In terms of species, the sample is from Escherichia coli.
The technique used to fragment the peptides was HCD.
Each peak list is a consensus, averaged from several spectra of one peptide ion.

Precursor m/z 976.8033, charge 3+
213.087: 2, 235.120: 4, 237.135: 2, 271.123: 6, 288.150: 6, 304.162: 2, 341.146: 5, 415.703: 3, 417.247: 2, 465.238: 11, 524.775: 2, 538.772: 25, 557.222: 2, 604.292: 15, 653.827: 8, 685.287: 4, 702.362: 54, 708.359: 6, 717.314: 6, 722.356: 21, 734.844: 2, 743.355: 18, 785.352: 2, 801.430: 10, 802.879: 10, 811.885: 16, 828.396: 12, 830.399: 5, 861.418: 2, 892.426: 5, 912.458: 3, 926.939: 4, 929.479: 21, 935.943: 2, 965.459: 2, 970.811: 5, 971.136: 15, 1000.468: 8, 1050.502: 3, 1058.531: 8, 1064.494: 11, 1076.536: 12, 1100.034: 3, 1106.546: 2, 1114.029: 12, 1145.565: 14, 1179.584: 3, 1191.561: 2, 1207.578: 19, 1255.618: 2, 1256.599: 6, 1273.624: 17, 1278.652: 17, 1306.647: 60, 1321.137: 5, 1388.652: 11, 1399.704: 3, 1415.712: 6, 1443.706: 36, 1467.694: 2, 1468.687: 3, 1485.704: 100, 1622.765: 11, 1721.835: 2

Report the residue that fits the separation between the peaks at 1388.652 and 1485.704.
Measured gap 97.052 versus residue mass 97.053: a match to proline (P).

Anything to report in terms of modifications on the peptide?
No, there is none to report.

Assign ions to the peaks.
int(PD) (213.087) | int(HP) (235.120) | int(VH) (237.135) | b2-NH3 (271.123) | b2 (288.150) | y2 (304.162) | int(PDQ) (341.146) | b6^2 (415.703) | y3 (417.247) | b7^2 (465.238) | b8^2 (538.772) | int(PDQSE) (557.222) | b9^2 (604.292) | b10^2 (653.827) | int(PDQSEQ) (685.287) | y6 (702.362) | b5 (717.314) | b11^2 (722.356) | y13-NH3^2 (734.844) | y13^2 (743.355) | y7 (801.430) | y14-H2O^2 (802.879) | y14^2 (811.885) | b13^2 (828.396) | b6 (830.399) | y15^2 (861.418) | b14^2 (892.426) | y16^2 (926.939) | b15^2 (935.943) | p-H2O^3 (970.811) | p-NH3^3 (971.136) | b16^2 (1000.468) | y9 (1058.531) | b17^2 (1064.494) | b8 (1076.536) | y19^2 (1106.546) | b18^2 (1114.029) | y10 (1145.565) | a9 (1179.584) | b9 (1207.578) | y11-H2O (1255.618) | y11 (1273.624) | a10 (1278.652) | b10 (1306.647) | y22^2 (1321.137) | y12 (1388.652) | a11 (1415.712) | b11 (1443.706) | y13-H2O (1467.694) | y13-NH3 (1468.687) | y13 (1485.704) | y14 (1622.765) | y15 (1721.835)

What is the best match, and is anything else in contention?
MRHYEIVFMVHPDQSEQVPGMIER - 0.99

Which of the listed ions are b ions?
b2, b5, b6, b7, b8, b9, b10, b11, b13, b14, b15, b16, b17 and b18.

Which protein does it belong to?
Small ribosomal subunit protein bS6 (rpsF, P02358), residues 1 to 24.

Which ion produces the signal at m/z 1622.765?
You are looking at y14 at m/z 1622.765, which corresponds to the last 14 residues (HPDQSEQVPGMIER), charge 1+.

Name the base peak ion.
The peak at m/z 1485.704 is assigned to y13, which represents the last 13 residues (PDQSEQVPGMIER), charge 1+.